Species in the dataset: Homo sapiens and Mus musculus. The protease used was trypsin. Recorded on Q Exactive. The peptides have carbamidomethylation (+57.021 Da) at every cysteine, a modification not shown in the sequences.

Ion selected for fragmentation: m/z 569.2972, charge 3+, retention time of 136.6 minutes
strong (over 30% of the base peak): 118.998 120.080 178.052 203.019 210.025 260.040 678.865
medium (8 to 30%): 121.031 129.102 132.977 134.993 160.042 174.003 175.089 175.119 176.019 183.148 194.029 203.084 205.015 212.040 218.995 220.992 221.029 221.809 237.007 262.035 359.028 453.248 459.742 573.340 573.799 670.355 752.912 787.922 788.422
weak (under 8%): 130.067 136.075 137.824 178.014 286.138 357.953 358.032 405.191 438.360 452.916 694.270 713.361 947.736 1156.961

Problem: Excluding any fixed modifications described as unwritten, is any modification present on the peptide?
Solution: None to report.

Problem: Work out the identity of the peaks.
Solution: 678.865 [y11++] | 120.080 [imm(F)] | 459.742 [y7++] | 175.089 [a2+] | 203.084 [b2+] | 788.422 [y13++ isotope] | 573.340 [y4+] | 787.922 [y13++] | 175.119 [y1+] | 453.248 [y11+++ isotope] | 573.799 [y9++] | 670.355 [y5-H2O+] | 452.916 [y11+++]

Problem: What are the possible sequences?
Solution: MAFPLLDMVDLERR
Match probability: 99%